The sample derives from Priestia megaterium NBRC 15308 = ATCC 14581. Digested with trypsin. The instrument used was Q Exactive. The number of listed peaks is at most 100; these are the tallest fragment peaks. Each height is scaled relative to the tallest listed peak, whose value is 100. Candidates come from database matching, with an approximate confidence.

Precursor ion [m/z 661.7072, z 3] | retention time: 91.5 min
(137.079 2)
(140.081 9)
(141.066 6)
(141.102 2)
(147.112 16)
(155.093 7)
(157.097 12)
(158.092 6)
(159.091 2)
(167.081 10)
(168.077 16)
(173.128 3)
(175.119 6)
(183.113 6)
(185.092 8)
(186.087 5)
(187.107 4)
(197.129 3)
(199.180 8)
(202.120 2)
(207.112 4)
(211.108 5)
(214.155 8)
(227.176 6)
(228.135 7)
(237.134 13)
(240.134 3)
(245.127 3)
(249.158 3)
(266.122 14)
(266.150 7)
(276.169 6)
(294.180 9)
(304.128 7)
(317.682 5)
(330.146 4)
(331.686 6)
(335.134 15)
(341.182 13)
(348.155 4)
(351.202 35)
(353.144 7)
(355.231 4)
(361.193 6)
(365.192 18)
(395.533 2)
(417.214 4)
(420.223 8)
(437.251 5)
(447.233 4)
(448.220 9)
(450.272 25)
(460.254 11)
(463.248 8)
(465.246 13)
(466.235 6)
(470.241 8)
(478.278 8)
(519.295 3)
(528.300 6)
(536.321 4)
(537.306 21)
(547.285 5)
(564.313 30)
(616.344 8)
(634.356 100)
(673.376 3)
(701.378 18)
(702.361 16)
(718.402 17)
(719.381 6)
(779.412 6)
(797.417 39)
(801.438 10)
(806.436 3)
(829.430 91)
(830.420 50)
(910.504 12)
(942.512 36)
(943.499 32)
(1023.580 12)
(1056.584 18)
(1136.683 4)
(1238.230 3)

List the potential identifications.
QGPSIVHQLLIYPSVGFK (0.99)

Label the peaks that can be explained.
[(634.356, "y6"), (829.430, "b8-H2O"), (830.420, "b8-NH3"), (797.417, "y7"), (942.512, "b9-H2O"), (351.202, "y3"), (943.499, "b9-NH3"), (564.313, "b6-H2O"), (450.272, "y4"), (537.306, "y5"), (701.378, "b7-H2O"), (365.192, "internal VHQ"), (1056.584, "b10-NH3"), (168.077, "b2-H2O"), (147.112, "y1"), (702.361, "b7-NH3"), (266.122, "internal HQ"), (341.182, "internal PSVG"), (465.246, "b5-H2O"), (237.134, "internal VH"), (1023.580, "y9"), (910.504, "y8"), (157.097, "internal VG"), (167.081, "internal PS-H2O"), (294.180, "y2"), (185.092, "internal PS"), (199.180, "internal LL-CO"), (478.278, "internal IVHQ"), (616.344, "y6-H2O"), (353.144, "b4-NH3"), (276.169, "y2-H2O"), (779.412, "y7-H2O"), (158.092, "a2"), (466.235, "b5-NH3"), (227.176, "internal LL"), (719.381, "b7"), (528.300, "b10-H2O^2+"), (437.251, "internal SIVH"), (186.087, "b2"), (317.682, "y6^2+"), (1136.683, "y10"), (330.146, "internal YPS-H2O"), (355.231, "internal QLL"), (348.155, "internal YPS"), (187.107, "internal SV"), (519.295, "y5-H2O")]

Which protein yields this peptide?
Hydrolase (BG04_4671, A0A0B6AKC5), residues 171 to 188.

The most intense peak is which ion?
mz=634.356; ion=y6; description=the last 6 residues (PSVGFK), charge 1+

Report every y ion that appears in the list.
y1, y2, y3, y4, y5, y6, y7, y8, y9 and y10.